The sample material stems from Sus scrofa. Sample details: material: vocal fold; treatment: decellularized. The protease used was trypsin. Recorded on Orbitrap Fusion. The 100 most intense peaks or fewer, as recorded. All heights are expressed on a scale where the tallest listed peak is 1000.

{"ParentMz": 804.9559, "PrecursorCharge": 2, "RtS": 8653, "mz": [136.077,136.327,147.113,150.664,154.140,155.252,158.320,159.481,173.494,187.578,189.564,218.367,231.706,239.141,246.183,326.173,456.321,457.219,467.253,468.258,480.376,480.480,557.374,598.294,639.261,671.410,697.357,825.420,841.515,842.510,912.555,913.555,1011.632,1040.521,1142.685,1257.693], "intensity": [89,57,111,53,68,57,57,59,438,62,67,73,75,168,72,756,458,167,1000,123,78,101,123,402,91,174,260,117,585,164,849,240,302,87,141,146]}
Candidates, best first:
1) (fo)-IPLDMVAGLNTPLVK - probable
Mods: formylation on the N-terminus
Elemental formula: C73H125N17O21S
Mass error: +1.0 ppm
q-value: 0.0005
From protein: BPI fold containing family B member 1 (BPIFB1, A0A8D1KXC5)
Precursor neutral mass: 1607.897 Da
Peak annotations: y1 +K (147.113), y2 +V (246.183), y4 +PL (456.321), y5 +T (557.374), y6 +N (671.410), y8 +GL (841.515), y9 +A (912.555), y10 +V (1011.632), y11 +M (1142.685), y12 +D (1257.693), b2 +(fo)-IP (239.141), b4 +LD (467.253), b5 +M (598.294), b6 +V (697.357), b8 +AG (825.420), internal PLD (326.173), b4 M+1 (468.258), y9 M+1 (913.555)